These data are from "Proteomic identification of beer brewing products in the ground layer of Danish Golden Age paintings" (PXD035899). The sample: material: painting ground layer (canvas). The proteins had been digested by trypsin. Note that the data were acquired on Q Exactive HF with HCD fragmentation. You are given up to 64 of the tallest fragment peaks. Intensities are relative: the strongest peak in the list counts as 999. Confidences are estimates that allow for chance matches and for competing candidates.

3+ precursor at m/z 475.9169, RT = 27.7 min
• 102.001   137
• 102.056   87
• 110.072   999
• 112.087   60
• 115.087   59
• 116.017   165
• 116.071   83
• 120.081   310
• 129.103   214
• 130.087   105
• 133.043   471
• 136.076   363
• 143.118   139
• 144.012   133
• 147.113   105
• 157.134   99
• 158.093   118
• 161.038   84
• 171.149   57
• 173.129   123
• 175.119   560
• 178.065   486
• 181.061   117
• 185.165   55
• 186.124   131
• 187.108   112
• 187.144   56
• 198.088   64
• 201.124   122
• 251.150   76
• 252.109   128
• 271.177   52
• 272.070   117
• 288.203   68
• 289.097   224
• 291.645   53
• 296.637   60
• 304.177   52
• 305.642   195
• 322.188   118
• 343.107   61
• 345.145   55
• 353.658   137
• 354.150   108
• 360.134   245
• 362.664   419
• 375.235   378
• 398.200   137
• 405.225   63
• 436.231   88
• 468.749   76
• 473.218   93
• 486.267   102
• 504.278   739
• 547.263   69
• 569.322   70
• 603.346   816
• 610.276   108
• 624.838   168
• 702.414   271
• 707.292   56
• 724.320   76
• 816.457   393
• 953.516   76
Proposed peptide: C(cam)QAIHNVVESIR
Confidence in the match: 99%
Modifications: carbamidomethylation on C1 | Molecular formula: C59H100N20O19S | Monoisotopic mass: 1424.7194 Da | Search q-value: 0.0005 | Measured neutral mass: 1424.729 Da | Order not shown by the fragments: C1-Q2
Peak assignments:
- 102.056: immonium E
- 110.072: immonium H
- 112.087: immonium R-NH3
- 133.043: a1
- 158.093: y1-NH3
- 173.129: int. SI-CO
- 175.119: y1
- 201.124: int. SI
- 251.150: int. IH
- 252.109: int. HN
- 271.177: y2-NH3
- 272.070: b2-NH3
- 288.203: y2
- 289.097: b2
- 296.637: b5-H2O++
- 305.642: b5++
- 322.188: int. AIH
- 343.107: b3-NH3
- 353.658: b6-H2O++
- 354.150: b6-NH3++
- 360.134: b3
- 362.664: b6++
- 375.235: y3
- 436.231: int. AIHN
- 468.749: y8-NH3++
- 473.218: b4
- 486.267: y4-H2O
- 504.278: y4
- 569.322: y10++
- 603.346: y5
- 610.276: b5
- 624.838: y11-NH3++
- 702.414: y6
- 707.292: b6-NH3
- 724.320: b6
- 816.457: y7
- 953.516: y8